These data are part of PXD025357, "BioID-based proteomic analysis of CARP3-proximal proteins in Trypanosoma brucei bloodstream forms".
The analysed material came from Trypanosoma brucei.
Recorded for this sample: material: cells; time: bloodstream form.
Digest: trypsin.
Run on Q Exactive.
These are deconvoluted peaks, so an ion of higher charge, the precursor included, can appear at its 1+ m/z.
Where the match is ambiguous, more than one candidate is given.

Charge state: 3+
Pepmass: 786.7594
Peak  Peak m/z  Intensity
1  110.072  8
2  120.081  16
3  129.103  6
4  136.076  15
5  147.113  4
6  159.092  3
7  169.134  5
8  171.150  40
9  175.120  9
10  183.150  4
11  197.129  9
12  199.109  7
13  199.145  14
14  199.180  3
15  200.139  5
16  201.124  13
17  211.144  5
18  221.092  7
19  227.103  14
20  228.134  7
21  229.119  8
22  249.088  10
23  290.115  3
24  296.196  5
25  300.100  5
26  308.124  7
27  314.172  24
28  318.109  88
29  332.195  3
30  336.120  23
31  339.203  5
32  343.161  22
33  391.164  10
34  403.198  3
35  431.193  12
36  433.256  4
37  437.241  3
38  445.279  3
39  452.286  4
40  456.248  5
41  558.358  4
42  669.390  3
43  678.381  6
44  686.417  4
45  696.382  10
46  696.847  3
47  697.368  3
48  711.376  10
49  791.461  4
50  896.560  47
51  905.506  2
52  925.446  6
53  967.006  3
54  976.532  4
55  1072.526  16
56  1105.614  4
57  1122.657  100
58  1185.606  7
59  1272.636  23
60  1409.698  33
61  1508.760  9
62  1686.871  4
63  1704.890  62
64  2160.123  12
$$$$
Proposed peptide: VVDINIPVVHSIFNDQFVFR
How sure: 0.99
Modifications: none | Elemental formula: C111H168N28O29 | Explained intensity: 42% | Taxon: Trypanosoma brucei | Precursor neutral mass: 2357.256 Da | Order not fixed by the main ion series: I4-I6, P7-V8, N14-D15, Q16-F19
Peak identities:
| m/z | ion |
|---|---|
| 175.120 | y1 |
| 696.382 | y5 |
| 925.446 | y7 |
| 1072.526 | y8 |
| 1185.606 | y9 |
| 1272.636 | y10 |
| 1409.698 | y11 |
| 1508.760 | y12 |
| 1704.890 | y14 |
| 2160.123 | y18 |
| 199.145 | b2 |
| 314.172 | b3 |
| 696.847 | y11-NH3++ |
| 1686.871 | y14-H2O |
| 171.150 | a2 |
| 296.196 | internal PVV |
| 343.161 | internal DIN |
| 391.164 | internal DQF |
| 433.256 | internal PVVH |
| 456.248 | internal DINI |
| 110.072 | imm(H) |
| 120.081 | imm(F) |